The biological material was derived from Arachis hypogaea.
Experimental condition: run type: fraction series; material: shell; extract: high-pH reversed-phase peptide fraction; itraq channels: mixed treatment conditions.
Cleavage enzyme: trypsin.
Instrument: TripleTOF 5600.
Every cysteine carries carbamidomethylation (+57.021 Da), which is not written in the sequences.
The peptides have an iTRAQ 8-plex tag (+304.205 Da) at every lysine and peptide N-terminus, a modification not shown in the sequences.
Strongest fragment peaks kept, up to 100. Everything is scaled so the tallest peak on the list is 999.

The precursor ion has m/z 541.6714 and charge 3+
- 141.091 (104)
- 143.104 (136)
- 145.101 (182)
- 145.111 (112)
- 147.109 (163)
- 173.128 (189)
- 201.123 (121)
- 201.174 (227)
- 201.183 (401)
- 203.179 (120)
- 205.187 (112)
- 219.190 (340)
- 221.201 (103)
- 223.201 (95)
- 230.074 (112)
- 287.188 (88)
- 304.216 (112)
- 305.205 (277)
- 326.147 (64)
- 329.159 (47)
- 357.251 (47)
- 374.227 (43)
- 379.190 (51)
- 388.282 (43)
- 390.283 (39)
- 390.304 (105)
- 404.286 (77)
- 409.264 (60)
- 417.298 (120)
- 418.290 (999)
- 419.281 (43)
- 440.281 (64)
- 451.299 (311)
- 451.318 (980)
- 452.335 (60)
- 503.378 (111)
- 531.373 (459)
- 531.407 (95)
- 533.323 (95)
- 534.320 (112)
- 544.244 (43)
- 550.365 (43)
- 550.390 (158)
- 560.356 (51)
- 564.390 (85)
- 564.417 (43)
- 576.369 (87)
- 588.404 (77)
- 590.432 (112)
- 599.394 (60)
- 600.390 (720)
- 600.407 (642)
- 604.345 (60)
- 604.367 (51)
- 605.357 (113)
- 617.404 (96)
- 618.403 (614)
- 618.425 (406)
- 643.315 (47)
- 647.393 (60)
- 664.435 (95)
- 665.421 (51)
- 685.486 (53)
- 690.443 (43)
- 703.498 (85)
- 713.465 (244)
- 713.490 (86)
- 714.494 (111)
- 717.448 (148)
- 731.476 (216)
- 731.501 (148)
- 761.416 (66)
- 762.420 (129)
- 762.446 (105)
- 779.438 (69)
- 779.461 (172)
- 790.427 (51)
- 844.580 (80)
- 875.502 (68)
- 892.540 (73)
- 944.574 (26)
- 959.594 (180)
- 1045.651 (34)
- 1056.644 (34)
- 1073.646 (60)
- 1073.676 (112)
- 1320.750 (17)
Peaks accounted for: 451.318: y1 | 550.390: y2 | 664.435: y3 | 779.461: y4 | 892.540: y5 | 418.290: b1 | 531.373: b2 | 618.403: b3 | 731.501: b4 | 844.580: b5 | 959.594: b6 | 1073.646: b7 | 647.393: y3-NH3 | 761.416: y4-H2O | 762.420: y4-NH3 | 875.502: y5-NH3 | 600.407: b3-H2O | 713.490: b4-H2O | 1056.644: b7-NH3 | 390.304: a1 | 503.378: a2 | 590.432: a3 | 703.498: a4 | 1045.651: a7 | 173.128: int(LS-CO) | 201.123: int(LS) | 230.074: int(DN)
First choice: LLSIIDNVK, probability 99%
Modified residues: only the fixed ones | Molecular formula: C60[13C]14H131N17[15N]2O20 | Calculated mass: 1622.0228 Da | Precursor mass error: -18.7 ppm | Share of listed intensity explained: 45% | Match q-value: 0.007 | Measured neutral mass: 1621.992 Da | Residues the ladder does not order: none